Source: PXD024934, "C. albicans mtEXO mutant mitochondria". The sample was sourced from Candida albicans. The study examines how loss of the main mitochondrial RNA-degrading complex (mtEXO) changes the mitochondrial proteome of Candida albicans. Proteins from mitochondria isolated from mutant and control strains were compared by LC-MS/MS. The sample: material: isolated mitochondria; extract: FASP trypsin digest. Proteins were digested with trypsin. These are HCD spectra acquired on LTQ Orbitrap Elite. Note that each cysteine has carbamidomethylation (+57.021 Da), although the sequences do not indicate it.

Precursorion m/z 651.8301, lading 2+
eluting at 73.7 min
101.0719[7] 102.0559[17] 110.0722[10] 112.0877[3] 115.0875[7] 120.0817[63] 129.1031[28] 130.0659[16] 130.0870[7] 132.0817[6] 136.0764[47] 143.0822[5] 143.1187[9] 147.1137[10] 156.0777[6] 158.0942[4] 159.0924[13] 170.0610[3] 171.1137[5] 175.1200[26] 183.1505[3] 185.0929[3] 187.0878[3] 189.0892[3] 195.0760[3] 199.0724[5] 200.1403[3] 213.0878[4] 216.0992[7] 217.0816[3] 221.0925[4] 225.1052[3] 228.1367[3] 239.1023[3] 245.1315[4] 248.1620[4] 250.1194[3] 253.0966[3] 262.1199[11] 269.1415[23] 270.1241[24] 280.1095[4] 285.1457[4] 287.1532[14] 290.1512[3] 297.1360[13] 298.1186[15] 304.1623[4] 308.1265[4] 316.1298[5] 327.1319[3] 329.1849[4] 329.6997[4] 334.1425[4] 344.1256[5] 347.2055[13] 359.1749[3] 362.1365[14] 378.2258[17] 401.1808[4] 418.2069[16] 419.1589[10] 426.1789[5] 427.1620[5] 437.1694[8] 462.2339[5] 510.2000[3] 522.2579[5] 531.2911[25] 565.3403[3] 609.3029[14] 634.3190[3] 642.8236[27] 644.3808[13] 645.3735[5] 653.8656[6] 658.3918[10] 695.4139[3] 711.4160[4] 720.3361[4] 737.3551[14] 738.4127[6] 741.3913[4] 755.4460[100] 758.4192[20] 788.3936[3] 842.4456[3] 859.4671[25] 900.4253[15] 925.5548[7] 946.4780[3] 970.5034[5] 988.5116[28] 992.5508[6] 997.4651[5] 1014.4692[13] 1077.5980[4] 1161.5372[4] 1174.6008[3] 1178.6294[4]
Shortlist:
- QWETNIINER | 0.99
PTMs: none
Formula: C56H87N17O19
Precursor error: +7.1 ppm
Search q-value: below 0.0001
Protein: Septin (CDC12, A0A1D8PCY5)
Stretches of unproven order: none
Interpreted peaks: y8 at 988.5116, precursor-H2O++ at 642.8236, y1 at 175.1200, y7 at 859.4671, y4 at 531.2911, y6 at 758.4192, Imm-E at 102.0559, y3 at 418.2069, b2-NH3 at 298.1186, a2 at 287.1532, b2-H2O at 297.1360, Imm-W at 159.0924, y5 at 644.3808, a1 at 101.0719, y8-H2O at 970.5034, b3-NH3 at 427.1620, b3-H2O at 426.1789, y2 at 304.1623, y3-NH3 at 401.1808, y6-NH3 at 741.3913, TNI internal at 329.1849, y1-NH3 at 158.0942, y9 at 1174.6008, y7-NH3 at 842.4456, Imm-R-NH3 at 112.0877
Probably co-isolated: AAFNYQFDATR, 2+, precursor 652.31. Ions: b2 at 143.0822, b3 at 290.1512, y3 at 347.2055, y4 at 462.2339, y5 at 609.3029, y7 at 900.4253, y8 at 1014.4692, y9 at 1161.5372